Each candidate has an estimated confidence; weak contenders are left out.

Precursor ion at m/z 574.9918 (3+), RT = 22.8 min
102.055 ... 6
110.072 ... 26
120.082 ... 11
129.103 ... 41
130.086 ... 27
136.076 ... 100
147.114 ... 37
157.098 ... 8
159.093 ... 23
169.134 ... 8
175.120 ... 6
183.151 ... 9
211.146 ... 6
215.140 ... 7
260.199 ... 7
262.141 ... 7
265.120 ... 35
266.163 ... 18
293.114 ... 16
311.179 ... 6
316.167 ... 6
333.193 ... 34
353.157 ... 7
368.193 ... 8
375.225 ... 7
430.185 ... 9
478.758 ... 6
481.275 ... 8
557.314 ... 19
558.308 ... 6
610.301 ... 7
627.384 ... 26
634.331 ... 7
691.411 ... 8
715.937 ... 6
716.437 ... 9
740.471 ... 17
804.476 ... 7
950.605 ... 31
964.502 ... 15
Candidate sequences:
  YESQHKPLLGGGPVIK, probability 90%
Calculated mass: 1721.9465 Da; Precursor mass error: +4.1 ppm; Cleavages seen: 7 of 15; From protein: Aspartyl aminopeptidase 4 (APE4, P38821); Species: Saccharomyces cerevisiae; Residues whose order the peaks leave open: Y1-E2, S3-K6, P7-L8, P13-V14
What each peak is: y1 (147.114); y2 (260.199); y7 (627.384); y8 (740.471); y10 (950.605); y14^2 (715.937); b2 (293.114); b12^2 (634.331); y1-H2O (129.103); y1-NH3 (130.086); a2 (265.120); internal PL-CO (183.151); internal PL (211.146); internal HK (266.163); internal SQH (353.157); immonium E (102.055); immonium H (110.072); immonium Y (136.076); y14^2 iso1 (716.437)

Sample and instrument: Material from Saccharomyces cerevisiae was analysed. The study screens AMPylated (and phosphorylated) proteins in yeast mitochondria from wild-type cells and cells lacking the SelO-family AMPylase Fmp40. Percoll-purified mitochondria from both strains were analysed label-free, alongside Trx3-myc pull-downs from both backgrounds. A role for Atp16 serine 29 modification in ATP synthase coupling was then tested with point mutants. Experimental condition: material: mitochondria; genotype: fmp40 deletion; method: Orbitrap Exploris 480, DDA positive mode. Peptides were produced with trypsin as the protease. Tandem mass spectra were obtained by HCD.